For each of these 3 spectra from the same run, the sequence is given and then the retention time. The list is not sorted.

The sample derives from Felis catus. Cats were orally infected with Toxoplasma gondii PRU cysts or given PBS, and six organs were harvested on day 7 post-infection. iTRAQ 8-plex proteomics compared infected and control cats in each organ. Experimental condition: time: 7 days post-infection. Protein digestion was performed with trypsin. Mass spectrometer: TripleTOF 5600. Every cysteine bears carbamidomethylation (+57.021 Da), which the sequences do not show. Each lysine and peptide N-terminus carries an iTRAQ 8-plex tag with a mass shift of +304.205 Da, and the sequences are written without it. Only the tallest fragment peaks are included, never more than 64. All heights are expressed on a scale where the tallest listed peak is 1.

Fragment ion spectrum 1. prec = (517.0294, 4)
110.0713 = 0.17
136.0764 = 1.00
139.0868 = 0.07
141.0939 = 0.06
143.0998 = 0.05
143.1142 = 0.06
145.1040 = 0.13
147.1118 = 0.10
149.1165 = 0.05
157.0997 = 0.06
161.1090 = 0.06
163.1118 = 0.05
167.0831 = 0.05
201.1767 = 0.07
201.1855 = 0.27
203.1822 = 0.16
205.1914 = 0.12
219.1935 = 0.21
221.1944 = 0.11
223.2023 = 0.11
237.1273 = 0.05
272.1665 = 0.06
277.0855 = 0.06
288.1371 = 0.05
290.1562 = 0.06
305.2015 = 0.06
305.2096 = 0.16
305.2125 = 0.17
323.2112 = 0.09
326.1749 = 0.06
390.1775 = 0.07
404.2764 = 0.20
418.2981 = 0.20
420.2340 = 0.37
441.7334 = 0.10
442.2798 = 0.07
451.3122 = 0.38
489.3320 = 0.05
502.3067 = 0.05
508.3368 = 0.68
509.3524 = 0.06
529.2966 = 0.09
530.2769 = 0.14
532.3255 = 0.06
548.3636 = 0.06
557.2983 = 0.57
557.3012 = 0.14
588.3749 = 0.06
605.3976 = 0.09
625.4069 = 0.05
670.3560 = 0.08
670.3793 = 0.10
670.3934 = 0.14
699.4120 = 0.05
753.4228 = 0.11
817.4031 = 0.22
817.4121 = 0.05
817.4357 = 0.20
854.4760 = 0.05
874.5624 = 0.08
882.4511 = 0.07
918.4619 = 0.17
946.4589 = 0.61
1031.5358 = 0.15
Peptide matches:
1) DHIM[Oxidation]EIFSTYGK (highly likely)
Interpreted peaks: 110.0713 -> H immonium, 136.0764 -> Y immonium, 277.0855 -> internal M[Oxidation]E, 305.2096 -> cleaved tag, 420.2340 -> b_1, 451.3122 -> y_1, 508.3368 -> y_2, 529.2966 -> a_2, 530.2769 -> b_6++, 557.2983 -> b_2, 670.3793 -> b_3, 817.4121 -> b_4, 918.4619 -> a_5, 946.4589 -> b_5
Retention time: 34.4 min

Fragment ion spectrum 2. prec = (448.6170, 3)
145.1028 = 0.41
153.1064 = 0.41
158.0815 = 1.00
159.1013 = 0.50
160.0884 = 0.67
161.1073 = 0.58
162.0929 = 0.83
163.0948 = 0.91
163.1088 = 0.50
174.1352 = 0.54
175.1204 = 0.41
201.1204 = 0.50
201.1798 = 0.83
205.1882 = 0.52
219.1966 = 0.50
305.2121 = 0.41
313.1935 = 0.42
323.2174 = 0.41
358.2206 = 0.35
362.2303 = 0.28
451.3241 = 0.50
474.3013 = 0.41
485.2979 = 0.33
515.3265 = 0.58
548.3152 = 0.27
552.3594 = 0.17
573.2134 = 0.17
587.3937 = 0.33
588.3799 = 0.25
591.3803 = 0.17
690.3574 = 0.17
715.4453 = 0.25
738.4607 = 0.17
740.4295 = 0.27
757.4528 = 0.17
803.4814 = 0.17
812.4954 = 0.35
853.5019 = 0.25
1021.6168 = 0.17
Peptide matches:
1) ARPQLVLSR (almost certain)
Interpreted peaks: 175.1204 -> y_1, 305.2121 -> cleaved tag, 358.2206 -> y_6++, 474.3013 -> y_4, 515.3265 -> b_2-NH3, 587.3937 -> y_5, 715.4453 -> y_6, 740.4295 -> b_4-NH3, 757.4528 -> b_4, 812.4954 -> y_7
Retention time: 21.6 min

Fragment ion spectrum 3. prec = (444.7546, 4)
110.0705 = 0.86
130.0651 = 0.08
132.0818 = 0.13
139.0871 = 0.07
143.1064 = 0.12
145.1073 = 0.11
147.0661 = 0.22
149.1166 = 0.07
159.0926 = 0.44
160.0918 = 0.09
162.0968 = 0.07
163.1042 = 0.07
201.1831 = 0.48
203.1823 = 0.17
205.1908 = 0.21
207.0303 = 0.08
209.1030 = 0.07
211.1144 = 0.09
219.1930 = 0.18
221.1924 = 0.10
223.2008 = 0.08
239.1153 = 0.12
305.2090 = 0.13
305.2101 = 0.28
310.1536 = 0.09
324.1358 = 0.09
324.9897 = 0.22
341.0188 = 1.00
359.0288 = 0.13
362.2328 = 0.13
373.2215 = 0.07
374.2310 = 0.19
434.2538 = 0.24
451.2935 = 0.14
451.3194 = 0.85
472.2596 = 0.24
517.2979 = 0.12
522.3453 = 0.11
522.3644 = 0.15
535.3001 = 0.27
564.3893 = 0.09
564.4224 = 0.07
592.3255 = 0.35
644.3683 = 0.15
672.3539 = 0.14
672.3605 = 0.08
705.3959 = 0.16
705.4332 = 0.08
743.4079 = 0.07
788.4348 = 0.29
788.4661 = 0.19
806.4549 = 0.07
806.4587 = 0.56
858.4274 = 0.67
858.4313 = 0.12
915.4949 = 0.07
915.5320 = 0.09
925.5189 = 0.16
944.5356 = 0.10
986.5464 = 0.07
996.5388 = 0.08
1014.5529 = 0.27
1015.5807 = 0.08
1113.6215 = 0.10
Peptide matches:
1) ETHADLWPAK (highly likely)
Interpreted peaks: 110.0705 -> H immonium, 159.0926 -> W immonium, 305.2101 -> cleaved tag, 310.1536 -> internal THA, 434.2538 -> b_1, 451.3194 -> y_1, 517.2979 -> y_6++, 522.3644 -> y_2, 535.3001 -> b_2, 644.3683 -> a_3, 672.3605 -> b_3, 743.4079 -> b_4, 788.4661 -> y_4-NH3, 858.4274 -> b_5, 1015.5807 -> y_6-H2O
Retention time: 27.2 min